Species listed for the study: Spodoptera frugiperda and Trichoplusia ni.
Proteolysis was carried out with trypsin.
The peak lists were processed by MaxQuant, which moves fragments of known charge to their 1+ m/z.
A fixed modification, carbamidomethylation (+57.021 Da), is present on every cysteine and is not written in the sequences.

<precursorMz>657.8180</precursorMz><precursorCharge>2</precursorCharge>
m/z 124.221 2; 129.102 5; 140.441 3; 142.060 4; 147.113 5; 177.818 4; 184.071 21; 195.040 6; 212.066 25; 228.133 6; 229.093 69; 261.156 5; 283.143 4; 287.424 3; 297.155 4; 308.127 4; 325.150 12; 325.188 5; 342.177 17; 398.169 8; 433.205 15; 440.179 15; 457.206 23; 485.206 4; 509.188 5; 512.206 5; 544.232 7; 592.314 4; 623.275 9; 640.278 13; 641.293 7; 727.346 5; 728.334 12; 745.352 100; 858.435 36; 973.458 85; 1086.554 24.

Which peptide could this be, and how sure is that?
NNLDISPQGDNK
ID confidence: 0.99

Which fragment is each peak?
y1-H2O (129.102), y1 (147.113), b2-NH3 (212.066), internal NL (228.133), b2 (229.093), y2 (261.156), internal PQG (283.143), b3-NH3 (325.150), b3 (342.177), internal PQGD (398.169), y4 (433.205), b4-NH3 (440.179), b4 (457.206), y5-NH3 (544.232), y6-NH3 (641.293), y7-H2O (727.346), y7 (745.352), y8 (858.435), y9 (973.458), y10 (1086.554)

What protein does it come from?
Uncharacterized protein LOC113505338 (LOC113505338, A0A7E5WSI6, Trichoplusia ni), residues 342 to 353.

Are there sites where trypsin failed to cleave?
There are none.